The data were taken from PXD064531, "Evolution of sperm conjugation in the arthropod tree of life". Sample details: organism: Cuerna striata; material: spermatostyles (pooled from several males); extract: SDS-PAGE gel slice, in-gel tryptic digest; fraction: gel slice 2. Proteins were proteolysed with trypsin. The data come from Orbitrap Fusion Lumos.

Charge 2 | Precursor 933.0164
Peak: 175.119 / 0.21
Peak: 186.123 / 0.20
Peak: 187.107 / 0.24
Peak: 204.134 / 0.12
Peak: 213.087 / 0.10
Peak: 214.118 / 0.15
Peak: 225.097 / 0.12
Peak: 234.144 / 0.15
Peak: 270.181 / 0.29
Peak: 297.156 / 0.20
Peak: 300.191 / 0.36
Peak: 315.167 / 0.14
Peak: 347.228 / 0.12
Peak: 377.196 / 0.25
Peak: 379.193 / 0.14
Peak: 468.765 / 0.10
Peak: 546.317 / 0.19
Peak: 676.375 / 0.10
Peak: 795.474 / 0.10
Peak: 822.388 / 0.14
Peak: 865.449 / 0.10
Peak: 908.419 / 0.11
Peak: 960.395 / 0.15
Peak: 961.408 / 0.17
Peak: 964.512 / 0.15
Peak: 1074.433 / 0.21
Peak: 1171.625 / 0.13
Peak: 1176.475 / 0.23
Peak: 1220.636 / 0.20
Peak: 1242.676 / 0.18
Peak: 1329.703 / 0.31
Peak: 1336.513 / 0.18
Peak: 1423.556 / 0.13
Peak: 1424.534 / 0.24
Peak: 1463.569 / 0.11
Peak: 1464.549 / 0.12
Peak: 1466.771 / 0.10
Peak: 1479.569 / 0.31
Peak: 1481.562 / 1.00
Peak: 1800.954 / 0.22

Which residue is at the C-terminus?
Lysine, symbol K.

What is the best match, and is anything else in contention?
1. SVLVHSAGGGVGQAVAQLSK: 0.99

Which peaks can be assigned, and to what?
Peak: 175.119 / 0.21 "n/a"
Peak: 186.123 / 0.20 "n/a"
Peak: 187.107 / 0.24 "b2"
Peak: 204.134 / 0.12 "n/a"
Peak: 213.087 / 0.10 "n/a"
Peak: 214.118 / 0.15 "int GGV"
Peak: 225.097 / 0.12 "n/a"
Peak: 234.144 / 0.15 "y2"
Peak: 270.181 / 0.29 "n/a"
Peak: 297.156 / 0.20 "n/a"
Peak: 300.191 / 0.36 "b3"
Peak: 315.167 / 0.14 "n/a"
Peak: 347.228 / 0.12 "y3"
Peak: 377.196 / 0.25 "n/a"
Peak: 379.193 / 0.14 "n/a"
Peak: 468.765 / 0.10 "n/a"
Peak: 546.317 / 0.19 "n/a"
Peak: 676.375 / 0.10 "b7-H2O"
Peak: 795.474 / 0.10 "n/a"
Peak: 822.388 / 0.14 "n/a"
Peak: 865.449 / 0.10 "b10"
Peak: 908.419 / 0.11 "n/a"
Peak: 960.395 / 0.15 "n/a"
Peak: 961.408 / 0.17 "n/a"
Peak: 964.512 / 0.15 "b11"
Peak: 1074.433 / 0.21 "n/a"
Peak: 1171.625 / 0.13 "n/a"
Peak: 1176.475 / 0.23 "n/a"
Peak: 1220.636 / 0.20 "b14"
Peak: 1242.676 / 0.18 "y14"
Peak: 1329.703 / 0.31 "y15"
Peak: 1336.513 / 0.18 "n/a"
Peak: 1423.556 / 0.13 "n/a"
Peak: 1424.534 / 0.24 "n/a"
Peak: 1463.569 / 0.11 "n/a"
Peak: 1464.549 / 0.12 "n/a"
Peak: 1466.771 / 0.10 "y16"
Peak: 1479.569 / 0.31 "n/a"
Peak: 1481.562 / 1.00 "n/a"
Peak: 1800.954 / 0.22 "n/a"

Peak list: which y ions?
y2, y3, y14, y15 and y16.

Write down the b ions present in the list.
b2, b3, b10, b11 and b14.